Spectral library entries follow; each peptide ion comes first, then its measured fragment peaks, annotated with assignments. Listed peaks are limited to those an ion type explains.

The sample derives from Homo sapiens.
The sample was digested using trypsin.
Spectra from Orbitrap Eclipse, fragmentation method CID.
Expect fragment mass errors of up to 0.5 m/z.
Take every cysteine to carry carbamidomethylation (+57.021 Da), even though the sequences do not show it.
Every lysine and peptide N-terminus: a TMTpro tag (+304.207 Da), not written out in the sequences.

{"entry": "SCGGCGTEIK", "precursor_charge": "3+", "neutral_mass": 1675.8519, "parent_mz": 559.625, "peak_list": [[426.34, 2.5, "y5(2+)"], [451.36, 68.0, "y1"], [452.33, 9.6, "y1 13C"], [483.79, 18.2, "b7-18(2+)"], [492.82, 20.4, "b7(2+)"], [548.37, 100.0, "b8-18(2+)"], [564.39, 4.4, "y2"], [604.88, 25.3, "b9-18(2+)"], [613.79, 64.9, "b9(2+)"], [666.37, 2.7, "b4"], [693.48, 8.3, "y3"], [694.41, 2.2, "y3 13C"], [826.37, 6.5, "b5"], [883.34, 2.8, "b6"], [984.41, 2.3, "b7"], [1113.43, 6.3, "b8"], [1114.44, 2.3, "b8 13C"]]}
Chance of being right: 0.99

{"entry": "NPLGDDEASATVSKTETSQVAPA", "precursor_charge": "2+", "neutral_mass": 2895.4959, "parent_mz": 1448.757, "peak_list": [[801.45, 4.6, "b5"], [916.46, 4.8, "b6"], [917.42, 1.7, "b6 13C"], [1045.55, 2.1, "b7"], [1116.56, 3.1, "b8"], [1163.39, 3.1, "b17(2+)"], [1203.61, 2.0, "b9"], [1270.96, 14.5, "b19(2+)"], [1274.62, 2.5, "b10"], [1320.19, 18.2, "b20(2+)"], [1335.75, 1.7, "y10"], [1347.00, 8.3, "b21-18(2+)"], [1347.73, 2.7, "a11"], [1356.11, 100.0, "b21(2+)"], [1357.66, 3.6, "b11-18"], [1375.68, 1.9, "b11"]]}
Chance of being right: 0.99

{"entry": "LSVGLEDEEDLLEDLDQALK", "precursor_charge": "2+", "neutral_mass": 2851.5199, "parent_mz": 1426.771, "peak_list": [[451.35, 33.6, "y1"], [763.47, 42.5, "y4"], [764.51, 25.6, "y4 13C"], [903.53, 48.3, "b6"], [991.63, 39.0, "y6"], [1018.53, 68.1, "b7"], [1019.61, 34.5, "b7 13C"], [1106.62, 42.6, "y7"], [1147.72, 24.4, "b8"], [1235.58, 33.4, "y8"], [1236.63, 25.6, "y8 13C"], [1276.70, 30.9, "b9"], [1348.57, 33.3, "y9"], [1391.69, 100.0, "b10"], [1392.75, 69.3, "b10 13C"], [1461.80, 51.0, "y10"], [1462.83, 49.3, "y10 13C"], [1504.86, 45.9, "b11"], [1576.87, 33.3, "y11"], [1577.74, 31.7, "y11 13C"], [1617.84, 31.5, "b12"], [1746.81, 66.9, "b13"], [1747.93, 36.6, "b13 13C"], [1834.94, 29.7, "y13"], [1861.94, 50.4, "b14"], [1862.90, 29.9, "b14 13C"]]}
Chance of being right: 0.99

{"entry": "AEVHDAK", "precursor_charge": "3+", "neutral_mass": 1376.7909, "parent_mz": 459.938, "peak_list": [[371.29, 38.6, "b4(2+)"], [387.83, 18.8, "y4(2+)"], [428.76, 100.0, "b5(2+)"], [434.26, 5.8, "y1-17"], [451.29, 9.5, "y1"], [453.89, 23.5, "precursor-18(3+)"], [522.34, 56.4, "y2"], [523.37, 8.7, "y2 13C"], [576.36, 3.8, "a3"], [604.36, 47.2, "b3"], [605.43, 7.9, "b3 13C"], [619.35, 2.3, "y3-18"], [637.38, 43.3, "y3"], [638.39, 8.4, "y3 13C"]]}
Chance of being right: 0.95